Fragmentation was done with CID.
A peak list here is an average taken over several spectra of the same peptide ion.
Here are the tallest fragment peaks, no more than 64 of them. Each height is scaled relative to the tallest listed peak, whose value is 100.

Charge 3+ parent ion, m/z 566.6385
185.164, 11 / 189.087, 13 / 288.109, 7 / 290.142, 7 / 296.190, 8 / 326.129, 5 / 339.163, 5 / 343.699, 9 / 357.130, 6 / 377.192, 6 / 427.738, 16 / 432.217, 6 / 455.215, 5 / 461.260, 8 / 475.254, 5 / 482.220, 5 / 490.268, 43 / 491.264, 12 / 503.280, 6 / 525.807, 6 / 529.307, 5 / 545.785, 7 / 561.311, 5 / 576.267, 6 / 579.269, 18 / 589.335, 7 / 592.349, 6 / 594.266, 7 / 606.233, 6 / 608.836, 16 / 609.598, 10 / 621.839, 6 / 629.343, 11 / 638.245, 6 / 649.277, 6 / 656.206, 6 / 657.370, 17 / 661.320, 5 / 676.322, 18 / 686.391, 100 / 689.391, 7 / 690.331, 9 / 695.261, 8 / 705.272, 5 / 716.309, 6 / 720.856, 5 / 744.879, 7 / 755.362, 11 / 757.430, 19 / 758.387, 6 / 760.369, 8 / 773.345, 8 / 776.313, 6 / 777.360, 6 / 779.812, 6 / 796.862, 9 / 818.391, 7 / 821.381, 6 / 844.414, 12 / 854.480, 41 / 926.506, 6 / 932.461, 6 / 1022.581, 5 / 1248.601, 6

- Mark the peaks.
  y4 490.27, y5 589.34, y6 686.39, y6^2 343.70, y7 757.43, y8 854.48, y8^2 427.74, y10 1022.58, y12^2 608.84, y13^2 657.37, b3 288.11, b5 482.22, b6 579.27, b7 676.32, b9 844.41, y10-NH3^2 503.28, b8-H2O 755.36, a2 189.09, y4 isotope 491.26

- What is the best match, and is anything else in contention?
  SEAPPPPPAPAPVPAFR [high]

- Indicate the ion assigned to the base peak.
  m/z 686.391 is identified as y6, representing the last 6 residues (PVPAFR), charge 1+.

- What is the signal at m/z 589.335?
  m/z 589.335: y5, the last 5 residues (VPAFR), charge 1+.

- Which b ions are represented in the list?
  b3, b5, b6, b7 and b9.